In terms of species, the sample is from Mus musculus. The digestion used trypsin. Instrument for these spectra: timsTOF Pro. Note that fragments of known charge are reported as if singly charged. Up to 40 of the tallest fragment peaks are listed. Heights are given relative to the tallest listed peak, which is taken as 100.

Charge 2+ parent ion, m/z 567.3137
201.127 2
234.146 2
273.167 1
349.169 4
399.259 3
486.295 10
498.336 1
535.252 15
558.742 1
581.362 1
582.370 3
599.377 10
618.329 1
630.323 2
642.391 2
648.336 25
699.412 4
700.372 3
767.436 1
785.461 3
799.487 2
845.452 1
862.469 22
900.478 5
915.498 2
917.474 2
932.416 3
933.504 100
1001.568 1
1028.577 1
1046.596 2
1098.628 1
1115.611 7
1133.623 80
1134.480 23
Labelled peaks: 234.15 y2 +SK | 349.17 y3 +D | 535.25 y4 +W | 648.34 y5 +L | 862.47 y6 +K[hydroxyisobutyryl] | 933.50 y7 +A | 1046.60 y8 +I | 201.13 b2 +SI | 486.30 b4 +AK[hydroxyisobutyryl] | 599.38 b5 +L | 785.46 b6 +W | 900.48 b7 +D | 630.32 y5-H2O | 845.45 y6-NH3 | 915.50 y7-H2O | 1028.58 y8-H2O | 581.36 b5-H2O | 767.44 b6-H2O | 1133.62 precursor | 399.26 int IAK[hydroxyisobutyryl]
Peptide matches: {"SIAK[hydroxyisobutyryl]LWDSK": "strong, 90%"}
Calculated monoisotopic mass: 1132.6128 Da
Matched intensity: 84%
Bonds covered: 7 of 8
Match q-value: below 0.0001
Protein's organism: Mus musculus